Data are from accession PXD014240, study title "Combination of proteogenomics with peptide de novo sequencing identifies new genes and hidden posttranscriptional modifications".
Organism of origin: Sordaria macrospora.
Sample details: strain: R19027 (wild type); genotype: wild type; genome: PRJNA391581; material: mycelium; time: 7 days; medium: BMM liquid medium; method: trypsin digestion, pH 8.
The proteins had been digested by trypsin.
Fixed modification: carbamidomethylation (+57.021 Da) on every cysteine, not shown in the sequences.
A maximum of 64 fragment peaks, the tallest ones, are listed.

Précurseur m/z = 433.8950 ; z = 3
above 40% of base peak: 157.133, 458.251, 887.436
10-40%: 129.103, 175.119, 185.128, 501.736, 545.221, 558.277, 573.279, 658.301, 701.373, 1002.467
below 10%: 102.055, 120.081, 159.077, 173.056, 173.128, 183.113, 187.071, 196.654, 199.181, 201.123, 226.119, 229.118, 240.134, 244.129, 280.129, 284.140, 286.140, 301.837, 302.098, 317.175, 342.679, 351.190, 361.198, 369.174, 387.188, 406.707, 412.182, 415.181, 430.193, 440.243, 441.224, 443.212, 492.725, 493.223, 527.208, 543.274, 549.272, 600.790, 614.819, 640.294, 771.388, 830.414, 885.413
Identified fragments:
175.119,y1+ +R
361.198,y2+ +W
458.251,y3+ +P
573.279,y4+ +D
701.373,y5+ +K
351.190,y5++
830.414,y6+ +E
887.436,y7+ +G
1002.467,y8+ +D
501.736,y8++
558.277,y9++ +I
614.819,y10++ +I
185.128,b2+ +AI
440.243,y3-H2O+
441.224,y3-NH3+
342.679,y5-NH3++
406.707,y6-H2O++
492.725,y8-H2O++
493.223,y8-NH3++
549.272,y9-H2O++
157.133,a2+
159.077,int GE-CO
173.056,int DG
187.071,int GE
201.123,int ID-CO
229.118,int ID
244.129,int KD
284.140,int PW
286.140,int IDG
302.098,int DGE
415.181,int IDGE
430.193,int DGEK
102.055,immonium E
Proposed sequence: AIIDGEKDPWR
Probability correct: 0.99
Runners-up: none
Modified residues: none | Mass error: +1.0 ppm | Share of listed intensity explained: 82% | Backbone bonds with an ion: 10 of 10 | From protein: Uncharacterized protein (SMACR_01511, A0A8S8ZJU7) | Cleavage: one end was not made by the enzyme